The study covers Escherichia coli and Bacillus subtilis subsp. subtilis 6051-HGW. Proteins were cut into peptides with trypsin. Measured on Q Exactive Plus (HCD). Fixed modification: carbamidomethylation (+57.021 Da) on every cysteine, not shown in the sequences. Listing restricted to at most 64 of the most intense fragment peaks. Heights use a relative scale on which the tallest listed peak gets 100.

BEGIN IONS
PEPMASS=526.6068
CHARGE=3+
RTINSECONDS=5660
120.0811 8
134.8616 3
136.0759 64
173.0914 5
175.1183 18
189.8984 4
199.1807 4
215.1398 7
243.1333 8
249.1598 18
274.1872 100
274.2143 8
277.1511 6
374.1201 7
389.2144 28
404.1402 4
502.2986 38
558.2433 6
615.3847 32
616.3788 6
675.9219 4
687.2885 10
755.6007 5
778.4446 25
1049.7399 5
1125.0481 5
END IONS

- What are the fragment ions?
  imm Y at 136.08, y1+ at 175.12, a2+ at 215.14, b2+ at 243.13, y2+ at 274.19, internal-DEE at 374.12, y3+ at 389.21, y4+ at 502.30, b5+ at 558.24, y5+ at 615.38, b6+ at 687.29, y6+ at 778.44

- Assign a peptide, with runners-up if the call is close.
  - IEADEELYLIDVR, 99%